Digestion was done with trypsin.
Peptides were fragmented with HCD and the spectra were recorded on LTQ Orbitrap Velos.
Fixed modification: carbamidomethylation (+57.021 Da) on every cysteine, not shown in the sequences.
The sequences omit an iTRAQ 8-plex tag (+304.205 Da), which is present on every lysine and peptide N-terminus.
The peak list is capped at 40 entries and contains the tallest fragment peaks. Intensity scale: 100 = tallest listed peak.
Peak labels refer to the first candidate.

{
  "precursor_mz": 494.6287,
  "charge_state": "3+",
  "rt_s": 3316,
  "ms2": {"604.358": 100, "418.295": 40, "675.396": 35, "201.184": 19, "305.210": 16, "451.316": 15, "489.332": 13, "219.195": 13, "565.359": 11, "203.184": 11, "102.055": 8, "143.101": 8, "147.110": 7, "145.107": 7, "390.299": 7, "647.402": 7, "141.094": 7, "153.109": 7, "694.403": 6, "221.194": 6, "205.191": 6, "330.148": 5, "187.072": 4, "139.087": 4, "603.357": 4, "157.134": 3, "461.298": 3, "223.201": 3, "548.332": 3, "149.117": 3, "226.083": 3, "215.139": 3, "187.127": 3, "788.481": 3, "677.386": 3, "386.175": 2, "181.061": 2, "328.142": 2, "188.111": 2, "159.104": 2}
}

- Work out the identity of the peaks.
  451.316 is y(1); 565.359 is y(2); 694.403 is y(3); 418.295 is b(1); 489.332 is b(2); 604.358 is b(3); 675.396 is b(4); 788.481 is b(5); 548.332 is y(2)-NH3; 390.299 is a(1); 647.402 is a(4); 187.072 is internal-AD; 102.055 is imm. E; 305.210 is cleaved tag

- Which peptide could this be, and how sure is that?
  {"IADAIENK": "secure"}

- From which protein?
  G protein nucleolar 3 like (Gnl3l, D3ZMZ9, Rattus norvegicus), residues 521 to 528; it is shared, with other genes numbering 1.

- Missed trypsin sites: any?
  None.

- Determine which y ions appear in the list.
  y1, y2 and y3.

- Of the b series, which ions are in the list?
  b1, b2, b3, b4 and b5.